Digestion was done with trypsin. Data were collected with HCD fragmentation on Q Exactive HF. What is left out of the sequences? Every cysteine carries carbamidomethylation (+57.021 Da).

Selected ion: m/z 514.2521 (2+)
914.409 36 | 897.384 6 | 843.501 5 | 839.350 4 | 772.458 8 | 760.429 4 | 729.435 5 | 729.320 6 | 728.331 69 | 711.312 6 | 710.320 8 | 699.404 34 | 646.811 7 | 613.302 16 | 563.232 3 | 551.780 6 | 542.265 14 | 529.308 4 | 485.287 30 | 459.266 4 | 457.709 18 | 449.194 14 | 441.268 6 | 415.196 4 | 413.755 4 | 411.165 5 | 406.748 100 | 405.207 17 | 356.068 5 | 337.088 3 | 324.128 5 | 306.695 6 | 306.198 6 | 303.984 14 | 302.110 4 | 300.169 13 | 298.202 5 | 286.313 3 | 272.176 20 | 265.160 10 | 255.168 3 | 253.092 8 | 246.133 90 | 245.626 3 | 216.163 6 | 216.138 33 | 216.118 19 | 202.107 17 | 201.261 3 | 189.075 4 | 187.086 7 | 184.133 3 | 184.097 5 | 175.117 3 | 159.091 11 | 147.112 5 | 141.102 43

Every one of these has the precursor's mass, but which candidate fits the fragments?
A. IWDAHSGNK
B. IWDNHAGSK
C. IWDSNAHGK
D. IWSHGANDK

(A)
Matched ions (b and y): 10 for A, 7 for B, 7 for C and 5 for D.

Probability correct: 0.99
Identified fragments:
m/z 147.112: y_1
m/z 405.207: y_4
m/z 542.265: y_5
m/z 613.302: y_6
m/z 728.331: y_7
m/z 914.409: y_8
m/z 457.709: y_8^2
m/z 300.169: b_2
m/z 415.196: b_3
m/z 710.320: b_6
m/z 897.384: y_8-NH3
m/z 449.194: y_8-NH3^2
m/z 272.176: a_2
m/z 324.128: DAH internal
m/z 159.091: immonium W